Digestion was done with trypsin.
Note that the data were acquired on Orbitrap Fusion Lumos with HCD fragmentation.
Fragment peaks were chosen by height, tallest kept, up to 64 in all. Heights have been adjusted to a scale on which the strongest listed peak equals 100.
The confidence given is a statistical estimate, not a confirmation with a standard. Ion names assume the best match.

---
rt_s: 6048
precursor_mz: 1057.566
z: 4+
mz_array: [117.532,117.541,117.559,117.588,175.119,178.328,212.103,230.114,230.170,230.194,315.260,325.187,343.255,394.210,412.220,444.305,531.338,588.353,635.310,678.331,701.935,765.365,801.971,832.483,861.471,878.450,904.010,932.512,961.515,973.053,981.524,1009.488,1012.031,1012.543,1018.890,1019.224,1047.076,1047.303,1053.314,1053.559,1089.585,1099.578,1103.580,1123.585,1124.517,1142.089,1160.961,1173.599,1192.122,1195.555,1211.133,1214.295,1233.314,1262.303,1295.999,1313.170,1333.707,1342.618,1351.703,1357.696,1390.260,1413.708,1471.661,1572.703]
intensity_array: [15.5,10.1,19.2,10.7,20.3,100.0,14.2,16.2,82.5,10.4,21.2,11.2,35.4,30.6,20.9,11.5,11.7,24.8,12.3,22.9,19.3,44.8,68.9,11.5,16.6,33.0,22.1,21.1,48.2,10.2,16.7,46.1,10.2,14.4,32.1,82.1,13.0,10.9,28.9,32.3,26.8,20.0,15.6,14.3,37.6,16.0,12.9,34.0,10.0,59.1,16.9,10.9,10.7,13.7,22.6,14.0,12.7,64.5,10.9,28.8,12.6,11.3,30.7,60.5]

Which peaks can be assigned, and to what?
y1 +R 175.12, y6 635.31, y8 +LL 861.47, y9 +A 932.51, y11 2+ +LK(tmt) 701.94, y13 2+ +AE 801.97, y16 2+ +VQD 973.05, y20 2+ 1211.13, y23 3+ +LYK(tmt) 1018.89, y25 3+ +PD 1089.59, b1 +(tmt)-I 343.26, b2 +T 444.31, b3 +S 531.34, b4 +G 588.35, b6 +PF 832.48, b7 +E 961.52, b9 +PD 1173.60, b12 2+ +LYK(tmt) 904.01, b14 2+ +SE 1012.03, b16 2+ +ME 1142.09, b19 2+ +VQD 1313.17, b31 3+ 1351.70, a1 315.26, prec-NH3 4+ 1053.31, tag ion 230.17, y23 3+ isotope 1019.22, prec-NH3 4+ isotope 1053.56

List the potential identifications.
(tmt)-ITSGPFEPDLYK(tmt)SEMEVQDAELK(tmt)ALLQSSASR (confidence 0.99)

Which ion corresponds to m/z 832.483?
m/z 832.483, ion b6, the first 6 residues (ITSGPF), charge 1+.

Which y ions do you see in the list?
y1, y6, y8, y9, y11, y13, y16, y20, y23 and y25.